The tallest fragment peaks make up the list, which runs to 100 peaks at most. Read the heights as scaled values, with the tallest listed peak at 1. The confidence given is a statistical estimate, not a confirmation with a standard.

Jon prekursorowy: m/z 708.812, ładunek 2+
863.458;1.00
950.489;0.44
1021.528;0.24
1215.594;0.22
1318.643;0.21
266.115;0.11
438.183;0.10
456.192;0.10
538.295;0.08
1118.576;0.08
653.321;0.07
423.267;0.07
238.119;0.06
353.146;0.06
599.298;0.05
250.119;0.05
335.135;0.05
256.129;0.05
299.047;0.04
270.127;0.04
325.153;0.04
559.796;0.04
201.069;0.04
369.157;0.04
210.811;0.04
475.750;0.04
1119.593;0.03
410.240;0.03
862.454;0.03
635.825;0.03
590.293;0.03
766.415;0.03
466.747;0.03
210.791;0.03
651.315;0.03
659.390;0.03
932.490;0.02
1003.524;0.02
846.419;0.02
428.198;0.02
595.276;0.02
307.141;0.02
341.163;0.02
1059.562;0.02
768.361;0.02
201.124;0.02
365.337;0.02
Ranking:
1. MS[+79.9663]PASPIDDIER[+6.0201] | secure
Monoisotopic mass: 1415.6099 Da | Matched intensity: 64% | Backbone bonds with an ion: 7 of 11 | From protein: ELL-associated factor 2 (EAF2, Q96CJ1) | Measured neutral mass: 1415.609 Da | Residues the ladder does not order: M1-S2, P6-I7, I10-R12
Explained peaks:
b2-H3PO4	201.069
internal-PAS-H2O	238.119
internal-PAS	256.129
b2	299.047
b4-H3PO4	369.157
y3	423.267
b5-H3PO4	456.192
y8-H2O 2+	466.747
y8 2+	475.750
y4	538.295
y10 2+	559.796
y5	653.321
y7	863.458
y8-H2O	932.490
y8	950.489
y9-H2O	1003.524
y9	1021.528
y10	1118.576
y10 13C	1119.593

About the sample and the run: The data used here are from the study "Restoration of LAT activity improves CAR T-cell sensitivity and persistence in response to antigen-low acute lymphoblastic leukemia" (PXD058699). This one is from Homo sapiens. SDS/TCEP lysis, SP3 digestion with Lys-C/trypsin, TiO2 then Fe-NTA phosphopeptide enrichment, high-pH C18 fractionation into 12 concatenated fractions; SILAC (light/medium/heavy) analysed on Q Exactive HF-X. The proteins were cleaved with trypsin. The instrument was Q Exactive HF-X. Where isotope peaks gave a fragment's charge, it was converted to its singly charged m/z.